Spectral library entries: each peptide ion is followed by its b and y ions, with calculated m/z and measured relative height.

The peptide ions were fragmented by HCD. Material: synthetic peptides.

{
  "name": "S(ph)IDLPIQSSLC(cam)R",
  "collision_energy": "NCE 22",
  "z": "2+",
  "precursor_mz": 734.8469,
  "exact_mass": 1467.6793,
  "mz_values": [175.119, 281.090, 335.150, 396.117, 480.750, 509.201, 535.266, 537.292, 594.806, 622.298, 719.338, 750.356, 863.440, 960.493, 1073.577, 1188.604],
  "intensity_values": [2.0, 3.0, 2.0, 36.0, 23.0, 13.0, 4.0, 13.0, 3.0, 11.0, 2.0, 12.0, 2.0, 100.0, 7.0, 8.0],
  "ion": ["y1", "b2", "y2", "b3", "y8++", "b4", "y4", "y9++", "y10++", "y5", "b6", "y6", "y7", "y8", "y9", "y10"]
}

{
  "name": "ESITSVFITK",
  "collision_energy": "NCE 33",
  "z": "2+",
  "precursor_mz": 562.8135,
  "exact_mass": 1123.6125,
  "mz_values": [147.113, 217.082, 248.160, 330.166, 361.245, 398.234, 431.214, 508.313, 607.381, 617.314, 694.413, 795.461, 908.545, 995.577],
  "intensity_values": [13.0, 22.0, 50.0, 2.0, 28.0, 3.0, 3.0, 48.0, 29.0, 1.0, 73.0, 100.0, 15.0, 5.0],
  "ion": ["y1", "b2", "y2", "b3", "y3", "y7++", "b4", "y4", "y5", "b6", "y6", "y7", "y8", "y9"]
}

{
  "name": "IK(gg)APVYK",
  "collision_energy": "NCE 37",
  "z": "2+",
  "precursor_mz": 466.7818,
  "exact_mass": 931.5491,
  "mz_values": [147.113, 262.663, 310.176, 356.229, 409.245, 410.240, 427.266, 506.297, 524.319, 577.334, 623.388, 819.472],
  "intensity_values": [55.0, 3.0, 96.0, 10.0, 11.0, 5.0, 28.0, 100.0, 3.0, 71.0, 10.0, 21.0],
  "ion": ["y1", "b4++", "y2", "b2", "y3", "y6++", "b3", "y4", "b4", "y5", "b5", "y6"]
}

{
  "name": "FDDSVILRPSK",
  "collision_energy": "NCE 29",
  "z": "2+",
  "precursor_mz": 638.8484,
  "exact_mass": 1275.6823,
  "mz_values": [147.113, 234.145, 263.103, 331.198, 378.130, 406.771, 450.287, 465.162, 487.299, 507.801, 564.230, 565.314, 600.383, 677.314, 713.467, 812.535, 899.567, 946.499, 1014.594, 1129.621, 1130.584],
  "intensity_values": [7.0, 3.0, 25.0, 24.0, 23.0, 2.0, 7.0, 18.0, 21.0, 21.0, 12.0, 13.0, 52.0, 2.0, 100.0, 29.0, 26.0, 21.0, 37.0, 21.0, 9.0],
  "ion": ["y1", "y2", "b2", "y3", "b3", "y7++", "y8++", "b4", "y4", "y9++", "b5", "y10++", "y5", "b6", "y6", "y7", "y8", "b8", "y9", "y10", "b10"]
}

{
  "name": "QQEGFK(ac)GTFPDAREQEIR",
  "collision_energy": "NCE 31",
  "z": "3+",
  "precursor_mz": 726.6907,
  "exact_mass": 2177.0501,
  "mz_values": [175.119, 257.124, 288.203, 451.246, 545.304, 557.286, 630.820, 681.344, 709.855, 794.908, 868.442, 896.952, 901.485, 961.474, 1025.503],
  "intensity_values": [9.0, 3.0, 21.0, 56.0, 2.0, 17.0, 12.0, 13.0, 100.0, 45.0, 10.0, 45.0, 5.0, 46.0, 2.0],
  "ion": ["y1", "b2", "y2", "y7++", "y4", "y9++", "y10++", "y11++", "y12++", "y13++", "y14++", "y15++", "y7", "y16++", "y17++"]
}

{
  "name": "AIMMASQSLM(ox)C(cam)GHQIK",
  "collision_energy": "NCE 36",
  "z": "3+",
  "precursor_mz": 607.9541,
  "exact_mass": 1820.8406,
  "mz_values": [147.113, 185.128, 260.197, 316.169, 388.255, 445.205, 501.747, 525.314, 545.263, 582.336, 652.808, 688.326, 742.366, 753.847, 889.402, 1002.486, 1089.518],
  "intensity_values": [61.0, 100.0, 25.0, 30.0, 12.0, 8.0, 6.0, 12.0, 10.0, 29.0, 26.0, 34.0, 61.0, 12.0, 45.0, 24.0, 63.0],
  "ion": ["y1", "b2", "y2", "b3", "y3", "y7++", "y8++", "y4", "y9++", "y5", "y11++", "y12++", "y6", "y13++", "y7", "y8", "y9"]
}

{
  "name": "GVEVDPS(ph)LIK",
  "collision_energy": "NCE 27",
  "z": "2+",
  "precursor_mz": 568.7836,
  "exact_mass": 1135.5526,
  "mz_values": [147.113, 157.097, 260.197, 286.140, 319.170, 373.281, 376.683, 385.208, 426.217, 490.739, 500.235, 540.279, 637.332, 752.359, 851.427, 980.470],
  "intensity_values": [27.0, 100.0, 10.0, 73.0, 25.0, 5.0, 13.0, 12.0, 3.0, 6.0, 6.0, 12.0, 90.0, 72.0, 71.0, 58.0],
  "ion": ["y1", "b2", "y2", "b3", "y5++", "y3", "y6++", "b4", "y7++", "y8++", "b5", "y4", "y5", "y6", "y7", "y8"]
}